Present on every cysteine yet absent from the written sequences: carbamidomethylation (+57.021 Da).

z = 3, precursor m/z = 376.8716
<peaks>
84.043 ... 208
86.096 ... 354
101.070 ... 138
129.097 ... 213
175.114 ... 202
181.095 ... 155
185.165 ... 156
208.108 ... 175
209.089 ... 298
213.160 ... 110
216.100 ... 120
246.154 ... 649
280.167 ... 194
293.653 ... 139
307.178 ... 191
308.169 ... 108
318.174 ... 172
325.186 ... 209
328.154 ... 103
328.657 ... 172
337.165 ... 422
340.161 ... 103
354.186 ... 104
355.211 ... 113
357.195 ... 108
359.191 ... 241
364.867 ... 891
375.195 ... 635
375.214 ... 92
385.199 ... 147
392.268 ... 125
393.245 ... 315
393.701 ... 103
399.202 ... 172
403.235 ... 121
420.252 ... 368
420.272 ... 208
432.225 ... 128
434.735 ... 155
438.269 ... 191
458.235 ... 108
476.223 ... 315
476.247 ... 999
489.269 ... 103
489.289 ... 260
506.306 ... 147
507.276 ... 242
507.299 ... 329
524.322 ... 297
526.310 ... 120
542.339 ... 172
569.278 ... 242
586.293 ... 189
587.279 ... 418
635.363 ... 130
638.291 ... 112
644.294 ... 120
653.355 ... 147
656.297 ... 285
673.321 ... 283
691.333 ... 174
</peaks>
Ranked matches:
1. QPVLSQTEAR (98%)
Calculated monoisotopic mass: 1127.5935 Da; Mass error: -0.5 ppm; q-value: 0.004; Source protein: Proteasome subunit beta type-4 (PSMB4, P28070); Taxon: Homo sapiens; Observed mass: 1127.593 Da
Annotation:
<peaks>
84.043 ... 208 "imm. E-H2O"
86.096 ... 354 "imm. L/I"
101.070 ... 138 "a1"
129.097 ... 213 "?"
175.114 ... 202 "?"
181.095 ... 155 "?"
185.165 ... 156 "internal VL-CO"
208.108 ... 175 "b2-H2O"
209.089 ... 298 "b2-NH3"
213.160 ... 110 "internal VL"
216.100 ... 120 "?"
246.154 ... 649 "y2"
280.167 ... 194 "?"
293.653 ... 139 "y5-H2O 2+"
307.178 ... 191 "b3-H2O"
308.169 ... 108 "?"
318.174 ... 172 "?"
325.186 ... 209 "b3"
328.154 ... 103 "?"
328.657 ... 172 "?"
337.165 ... 422 "y6-H2O 2+"
340.161 ... 103 "?"
354.186 ... 104 "?"
355.211 ... 113 "?"
357.195 ... 108 "?"
359.191 ... 241 "?"
364.867 ... 891 "?"
375.195 ... 635 "y3"
375.214 ... 92 "?"
385.199 ... 147 "?"
392.268 ... 125 "?"
393.245 ... 315 "?"
393.701 ... 103 "y7-H2O 2+"
399.202 ... 172 "?"
403.235 ... 121 "?"
420.252 ... 368 "b4-H2O"
420.272 ... 208 "?"
432.225 ... 128 "?"
434.735 ... 155 "?"
438.269 ... 191 "b4"
458.235 ... 108 "y4-H2O"
476.223 ... 315 "?"
476.247 ... 999 "y4"
489.269 ... 103 "?"
489.289 ... 260 "?"
506.306 ... 147 "?"
507.276 ... 242 "?"
507.299 ... 329 "?"
524.322 ... 297 "?"
526.310 ... 120 "?"
542.339 ... 172 "?"
569.278 ... 242 "?"
586.293 ... 189 "y5-H2O"
587.279 ... 418 "y5-NH3"
635.363 ... 130 "?"
638.291 ... 112 "?"
644.294 ... 120 "?"
653.355 ... 147 "b6"
656.297 ... 285 "?"
673.321 ... 283 "y6-H2O"
691.333 ... 174 "y6"
</peaks>

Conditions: The sample was obtained from Homo sapiens. Deep one-shot shotgun proteome profiling of a human induced pluripotent stem cell line using a two-meter monolithic silica C18 capillary column without prefractionation. Measurements were done in triplicate to build a customized protein database; there are no experimental groups. Experimental condition: strain: induced pluripotent stem cell line 606A1, passage 46; material: cell lysate. Proteolysis: trypsin. Data acquired on TripleTOF 5600.